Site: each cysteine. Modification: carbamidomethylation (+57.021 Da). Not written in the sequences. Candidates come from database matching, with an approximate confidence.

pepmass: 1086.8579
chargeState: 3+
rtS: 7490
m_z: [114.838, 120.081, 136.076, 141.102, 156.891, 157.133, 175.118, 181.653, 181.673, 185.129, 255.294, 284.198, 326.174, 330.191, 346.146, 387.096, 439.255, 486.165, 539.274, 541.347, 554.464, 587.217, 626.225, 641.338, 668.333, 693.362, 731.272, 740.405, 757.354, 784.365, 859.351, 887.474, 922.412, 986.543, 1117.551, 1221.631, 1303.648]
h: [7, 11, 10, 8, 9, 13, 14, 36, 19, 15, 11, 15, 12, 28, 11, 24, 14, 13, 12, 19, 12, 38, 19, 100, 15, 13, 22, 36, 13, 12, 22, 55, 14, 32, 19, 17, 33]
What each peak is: 175.118 -> y1, 641.338 -> y6, 740.405 -> y7, 887.474 -> y8, 986.543 -> y9, 1303.648 -> y12, 387.096 -> b3, 486.165 -> b4, 587.217 -> b5, 731.272 -> b7, 626.225 -> b6-H2O, 284.198 -> internal LIG, 439.255 -> internal PDLL, 120.081 -> Imm-F
Peptide candidates: {"(pyro)-QDCVTGSSTVASLDPDLLIGEMVFVPNPSAR": 0.90}
PTMs: cyclisation to pyroglutamate on the N-terminus; Elemental formula: C140H224N36O49S2; Theoretical neutral mass: 3257.5584 Da; Explained intensity: 55%; Cleavages seen: 10 of 30; Protein match: Carotenoid cleavage oxygenase (Rv0654, P9WPR5); Position in protein: 418-448; Organism: Mycobacterium tuberculosis; Measured neutral mass: 3257.552 Da

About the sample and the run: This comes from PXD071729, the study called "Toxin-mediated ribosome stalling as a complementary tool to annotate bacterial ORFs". Organism of origin: Mycobacterium tuberculosis H37Rv. Protease for the digest: trypsin. Mass spectrometer used: Orbitrap Eclipse.